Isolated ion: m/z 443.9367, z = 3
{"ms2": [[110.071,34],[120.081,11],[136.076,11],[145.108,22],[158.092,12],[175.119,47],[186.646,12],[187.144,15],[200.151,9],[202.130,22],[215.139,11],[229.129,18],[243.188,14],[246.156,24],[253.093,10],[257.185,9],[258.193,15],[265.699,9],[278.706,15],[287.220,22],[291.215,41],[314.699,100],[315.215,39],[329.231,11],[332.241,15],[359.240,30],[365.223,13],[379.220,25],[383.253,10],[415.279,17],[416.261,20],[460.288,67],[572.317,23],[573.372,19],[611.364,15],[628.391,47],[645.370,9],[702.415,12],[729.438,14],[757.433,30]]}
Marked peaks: 314.699: b4²⁺, 460.288: y4, 628.391: b4, 175.119: y1, 757.433: b5, 359.240: y3, 379.220: b5²⁺, 246.156: y2, 145.108: whole tag, 573.372: y5, 229.129: y2-NH3, 187.144: int(LT-CO), 611.364: b4-NH3, 729.438: a5, 158.092: y1-NH3, 702.415: y6, 215.139: int(LT), 383.253: b2-NH3, 257.185: b3²⁺
Likeliest peptide: [iTRAQ4plex]-RVLDELTLAR
Conf.: 99%
Molecular formula: C55[13C]3H104N17[15N]O17 | Calculated mass: 1328.7898 Da | Error: -1.1 ppm | Intensity explained: 59% | Bond coverage: 7 of 9 | Measured neutral mass: 1328.788 Da

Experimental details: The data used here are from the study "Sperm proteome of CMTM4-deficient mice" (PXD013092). Species sampled: Mus musculus. The sample: material: sperm; itraq mix: Cmtm4 knockout and wild type. Cleaved with trypsin. The instrument was Q Exactive.